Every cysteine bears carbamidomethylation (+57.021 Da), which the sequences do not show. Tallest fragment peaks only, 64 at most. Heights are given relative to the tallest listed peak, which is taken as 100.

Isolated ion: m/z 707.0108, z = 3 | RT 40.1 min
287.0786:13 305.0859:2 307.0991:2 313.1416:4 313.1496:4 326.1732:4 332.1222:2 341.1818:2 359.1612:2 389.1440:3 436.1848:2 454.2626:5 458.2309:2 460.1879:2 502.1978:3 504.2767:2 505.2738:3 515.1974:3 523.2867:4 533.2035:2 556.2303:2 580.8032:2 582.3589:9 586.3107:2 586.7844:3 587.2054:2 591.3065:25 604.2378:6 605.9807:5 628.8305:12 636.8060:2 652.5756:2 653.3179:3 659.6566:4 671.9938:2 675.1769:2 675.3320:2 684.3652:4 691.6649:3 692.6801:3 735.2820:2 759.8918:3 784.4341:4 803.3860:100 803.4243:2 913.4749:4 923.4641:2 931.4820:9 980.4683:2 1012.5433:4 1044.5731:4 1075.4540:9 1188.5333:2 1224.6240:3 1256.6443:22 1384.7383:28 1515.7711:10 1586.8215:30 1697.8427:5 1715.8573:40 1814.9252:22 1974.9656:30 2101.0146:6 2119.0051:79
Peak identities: y(4) 504.2767, y(5) +S 591.3065, y(7) +PD 803.3860, y(8) +K 931.4820, y(9) +I 1044.5731, y(11) +PD 1256.6443, y(11)++ 628.8305, y(12) +K 1384.7383, y(13) +M 1515.7711, y(14) +A 1586.8215, y(15) +E 1715.8573, y(16) +V 1814.9252, y(17) +C 1974.9656, b(3) +GSC 305.0859, b(5) +VE 533.2035, b(6) +A 604.2378, b(7) +M 735.2820, b(10) +KPD 1075.4540, b(11) +I 1188.5333, y(8)-H2O 913.4749, y(12)-NH3++ 684.3652, y(15)-H2O 1697.8427, b(3)-H2O 287.0786, b(5)-H2O 515.1974, precursor 2119.0051, int(KPD) 341.1818, int(KPDI) 454.2626, int(CVEA) 460.1879
Assignment: GSCVEAMKPDIKPDSLSER - 99%
Modified residues: only the fixed ones | Elemental formula: C87H147N25O32S2 | Monoisotopic mass: 2118.0085 Da | Precursor mass error: +1.0 ppm | Explained intensity: 81% | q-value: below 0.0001 | From protein: Albumin 2-like (LOC106570911, A0A1S3M7K5) | Position in protein: 307-325 | Neutral mass: 2118.011 Da | Order taken from the database: G1-S2, P9-D10, P13-D14, L16-R19

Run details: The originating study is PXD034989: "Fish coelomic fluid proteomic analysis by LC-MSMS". Peptides were produced with trypsin as the protease. The experiment used timsTOF Pro as its mass spectrometer.